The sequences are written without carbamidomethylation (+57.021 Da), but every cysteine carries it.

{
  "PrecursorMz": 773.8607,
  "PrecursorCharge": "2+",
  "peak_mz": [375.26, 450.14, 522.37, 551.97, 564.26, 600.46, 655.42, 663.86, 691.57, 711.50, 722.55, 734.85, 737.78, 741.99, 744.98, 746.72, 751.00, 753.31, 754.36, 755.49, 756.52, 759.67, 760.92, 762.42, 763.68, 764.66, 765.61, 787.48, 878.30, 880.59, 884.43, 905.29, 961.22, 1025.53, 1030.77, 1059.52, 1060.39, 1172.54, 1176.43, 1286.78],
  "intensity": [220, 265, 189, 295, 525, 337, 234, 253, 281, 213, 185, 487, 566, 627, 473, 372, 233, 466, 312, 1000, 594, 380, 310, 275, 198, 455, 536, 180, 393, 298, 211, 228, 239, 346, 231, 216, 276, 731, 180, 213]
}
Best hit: M(ox)NLFM(ox)GSAVNAFGR
Match probability: 99%
Calculated mass: 1545.7068 Da
Matched intensity: 26%
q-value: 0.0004
From protein: Lipoxygenase (KP509_38G012900, A0A8T2Q1X5)
Organism: Ceratopteris richardii
Residues whose order the peaks leave open: M1-L3, G6-A8, A11-R14
Fragment ions: 450.14 y4 | 564.26 y5 | 878.30 y9 | 1025.53 y10 | 1172.54 y11 | 375.26 b3 | 522.37 b4 | 884.43 b8 | 691.57 y13-H2O++ | 764.66 p-H2O++

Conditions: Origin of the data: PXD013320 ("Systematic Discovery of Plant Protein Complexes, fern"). Organism(s): Ceratopteris richardii. Experimental condition: run type: fraction series; material: frond extract; extract: native extract, size exclusion chromatography. Digested with trypsin. Data acquired on Orbitrap Fusion. Low-resolution MS/MS; allow 0.5 m/z on fragment masses.